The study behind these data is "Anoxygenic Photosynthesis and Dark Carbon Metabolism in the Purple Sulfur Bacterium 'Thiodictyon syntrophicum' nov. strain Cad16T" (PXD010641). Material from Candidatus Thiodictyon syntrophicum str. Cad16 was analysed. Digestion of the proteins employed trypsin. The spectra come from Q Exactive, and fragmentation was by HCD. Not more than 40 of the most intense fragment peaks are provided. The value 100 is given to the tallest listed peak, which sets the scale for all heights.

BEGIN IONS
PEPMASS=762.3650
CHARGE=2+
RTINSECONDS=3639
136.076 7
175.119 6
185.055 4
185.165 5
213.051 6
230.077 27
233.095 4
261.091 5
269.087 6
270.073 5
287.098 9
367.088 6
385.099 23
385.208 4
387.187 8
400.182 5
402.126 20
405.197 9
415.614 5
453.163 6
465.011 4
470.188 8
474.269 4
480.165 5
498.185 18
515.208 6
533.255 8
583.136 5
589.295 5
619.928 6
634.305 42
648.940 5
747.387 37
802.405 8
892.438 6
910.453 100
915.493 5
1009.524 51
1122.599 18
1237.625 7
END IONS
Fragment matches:
405.20	y3
533.26	y4
634.31	y5
747.39	y6
910.45	y7
1009.52	y8
1122.60	y9
1237.63	y10
230.08	b2
287.10	b3
402.13	b4
515.21	b5
387.19	y3-H2O
892.44	y7-H2O
213.05	b2-NH3
269.09	b3-H2O
270.07	b3-NH3
385.10	b4-NH3
498.19	b5-NH3
385.21	GDLV internal
400.18	NGDL internal
136.08	imm(Y)
Peptide call: DNGDLVYLTQEEK (confident, 99%)
PTMs: none
Bond coverage: 9 of 12
Protein match: Protein translocase subunit SecA (secA, A0A2K8U3E1)
Residues: 452-464
Species: Candidatus Thiodictyon
Measured neutral mass: 1522.715 Da
Order not shown by the fragments: D1-N2, E11-K13